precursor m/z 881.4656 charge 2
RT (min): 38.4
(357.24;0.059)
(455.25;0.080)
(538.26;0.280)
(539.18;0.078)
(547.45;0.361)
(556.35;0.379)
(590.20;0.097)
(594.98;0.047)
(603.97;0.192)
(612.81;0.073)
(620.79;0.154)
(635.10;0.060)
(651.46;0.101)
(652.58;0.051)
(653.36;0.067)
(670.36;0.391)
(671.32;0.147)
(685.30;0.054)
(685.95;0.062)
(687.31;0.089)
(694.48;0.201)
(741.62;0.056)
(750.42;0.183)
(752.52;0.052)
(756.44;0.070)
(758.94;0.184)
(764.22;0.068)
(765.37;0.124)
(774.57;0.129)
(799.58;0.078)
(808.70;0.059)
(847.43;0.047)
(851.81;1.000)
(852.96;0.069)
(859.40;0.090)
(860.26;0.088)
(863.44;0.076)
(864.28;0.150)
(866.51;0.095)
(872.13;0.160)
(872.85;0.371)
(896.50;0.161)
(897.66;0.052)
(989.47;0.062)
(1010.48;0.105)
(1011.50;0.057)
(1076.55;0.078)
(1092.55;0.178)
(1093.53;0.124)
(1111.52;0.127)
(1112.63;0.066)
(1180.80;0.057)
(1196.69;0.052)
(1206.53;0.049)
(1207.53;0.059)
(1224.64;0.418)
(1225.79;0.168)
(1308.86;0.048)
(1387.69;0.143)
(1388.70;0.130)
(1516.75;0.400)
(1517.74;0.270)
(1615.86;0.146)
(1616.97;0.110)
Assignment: RQAVTNPENTIYEVK
Confidence: 0.99
Other contenders: n/a
PTMs: none
Monoisotopic mass: 1760.9057 Da
Share of listed intensity explained: 59%
Backbone bonds with an ion: 10 of 14
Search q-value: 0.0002
Source protein: Chaperone protein DnaK (dnaK, A0A1E7YMD0)
Species: Acidithiobacillus caldus
Precursor neutral mass: 1760.917 Da
Order taken from the database: R1-V4, P7-E8
Peak assignments:
| m/z | ion |
|---|---|
| 357.24 | y3-H2O |
| 455.25 | b4 |
| 538.26 | y4 |
| 556.35 | b5 |
| 594.98 | y10-H2O++ |
| 603.97 | y10++ or b11-H2O++ |
| 612.81 | b11++ |
| 651.46 | y5 |
| 652.58 | y5 iso1 |
| 653.36 | b6-NH3 |
| 670.36 | b6 |
| 671.32 | b6 iso1 |
| 694.48 | b12++ |
| 750.42 | b7-NH3 |
| 752.52 | y6 |
| 758.94 | b13++ |
| 866.51 | y7 |
| 872.85 | parent-H2O++ |
| 896.50 | b8 |
| 897.66 | b8 iso1 |
| 1010.48 | b9 |
| 1011.50 | b9 iso1 |
| 1092.55 | y9 |
| 1111.52 | b10 |
| 1112.63 | b10 iso1 |
| 1196.69 | a11 |
| 1207.53 | b11-NH3 |
| 1224.64 | b11 |
| 1225.79 | b11 iso1 |
| 1387.69 | b12 |
| 1516.75 | b13 |
| 1517.74 | b13 iso1 |
| 1615.86 | b14 |
| 1616.97 | b14 iso1 |

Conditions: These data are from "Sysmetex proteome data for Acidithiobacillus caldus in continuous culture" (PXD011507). Taxon: Acidithiobacillus caldus. Acetone-precipitated proteins dissolved in urea/thiourea, reduced with DTT, alkylated with iodoacetamide, digested with LysC then trypsin, desalted on STAGE tips; nano-LC with a 180 min gradient, Orbitrap MS/MS, positive mode, data-dependent acquisition. Sample details: strain: DSM 8584; genome: GCF_000175575.2; setting: axenic continuous culture, 38 °C; medium: Mackintosh basal salt medium with 5 mM potassium tetrathionate, pH 2.0. Proteolysis was carried out with trypsin. The instrument was LTQ Orbitrap Elite, and the fragmentation method was CID. Fragment masses are of low resolution, good to about 0.5 m/z.